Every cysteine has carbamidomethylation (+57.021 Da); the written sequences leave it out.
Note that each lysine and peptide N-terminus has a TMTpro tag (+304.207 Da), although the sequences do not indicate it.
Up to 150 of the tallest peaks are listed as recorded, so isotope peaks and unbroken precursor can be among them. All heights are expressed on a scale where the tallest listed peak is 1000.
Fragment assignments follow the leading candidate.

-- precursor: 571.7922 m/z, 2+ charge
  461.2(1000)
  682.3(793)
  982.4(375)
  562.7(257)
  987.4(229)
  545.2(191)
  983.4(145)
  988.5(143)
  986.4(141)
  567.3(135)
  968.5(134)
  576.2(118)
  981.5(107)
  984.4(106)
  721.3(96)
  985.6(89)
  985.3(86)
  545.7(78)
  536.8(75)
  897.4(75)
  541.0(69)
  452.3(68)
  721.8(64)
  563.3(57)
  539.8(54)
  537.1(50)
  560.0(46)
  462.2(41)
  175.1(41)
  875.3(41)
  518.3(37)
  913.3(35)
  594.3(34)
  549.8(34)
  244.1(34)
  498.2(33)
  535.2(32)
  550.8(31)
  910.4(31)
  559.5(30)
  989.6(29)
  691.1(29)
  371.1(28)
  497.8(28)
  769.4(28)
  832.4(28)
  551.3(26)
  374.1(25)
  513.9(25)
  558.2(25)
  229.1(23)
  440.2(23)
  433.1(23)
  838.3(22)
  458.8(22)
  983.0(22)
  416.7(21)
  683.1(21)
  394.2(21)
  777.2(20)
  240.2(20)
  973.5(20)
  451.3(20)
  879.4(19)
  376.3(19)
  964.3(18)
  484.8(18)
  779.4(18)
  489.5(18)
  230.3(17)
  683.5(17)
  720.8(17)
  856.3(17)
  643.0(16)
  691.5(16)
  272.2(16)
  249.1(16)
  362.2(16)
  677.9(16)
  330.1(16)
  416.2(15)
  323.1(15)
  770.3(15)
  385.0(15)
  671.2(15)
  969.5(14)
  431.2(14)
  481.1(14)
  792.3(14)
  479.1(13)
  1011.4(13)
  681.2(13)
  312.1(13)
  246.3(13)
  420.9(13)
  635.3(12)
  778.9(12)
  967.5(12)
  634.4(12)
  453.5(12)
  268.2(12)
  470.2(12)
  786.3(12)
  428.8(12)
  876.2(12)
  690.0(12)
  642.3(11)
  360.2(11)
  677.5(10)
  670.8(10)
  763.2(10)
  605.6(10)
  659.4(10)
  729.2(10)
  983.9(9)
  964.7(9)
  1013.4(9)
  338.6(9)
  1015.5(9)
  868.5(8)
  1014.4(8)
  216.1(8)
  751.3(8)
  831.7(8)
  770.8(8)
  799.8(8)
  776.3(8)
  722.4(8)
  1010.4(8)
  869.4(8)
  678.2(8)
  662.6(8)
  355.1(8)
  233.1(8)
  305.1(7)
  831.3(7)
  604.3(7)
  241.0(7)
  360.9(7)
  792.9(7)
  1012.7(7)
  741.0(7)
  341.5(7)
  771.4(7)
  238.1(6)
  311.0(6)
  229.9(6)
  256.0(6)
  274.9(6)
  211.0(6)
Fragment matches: 175.1 y1, 374.1 y3, 461.2 y4, 576.2 y5, 452.3 b1, 567.3 b2, 682.3 b3, 769.4 b4, 897.4 b5, 968.5 b6, 229.1 y2-NH3, 558.2 y5-H2O, 562.7 prec-H2O^2+, 453.5 b1 13C, 462.2 y4 13C, 683.1 b3 13C, 770.3 b4 13C, 969.5 b6 13C
Rank 1: FDDSQAR, almost certain
Chemical formula: C42[13C]7H76N12[15N]2O17; Calculated mass: 1141.5688 Da; Precursor error: +0.9 ppm; Bond coverage: 6 of 6; Organism: Streptomyces formicae; Precursor neutral mass: 1141.570 Da

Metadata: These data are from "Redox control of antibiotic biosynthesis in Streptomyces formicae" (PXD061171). Sample organism: Streptomyces formicae. Sample conditions: material: whole-cell biomass; medium: SFM agar; time: 5 days growth. The digest was prepared with trypsin. Fragmentation was carried out by CID, with Orbitrap Eclipse as the instrument. MS2 resolution: low (0.5 m/z tolerance).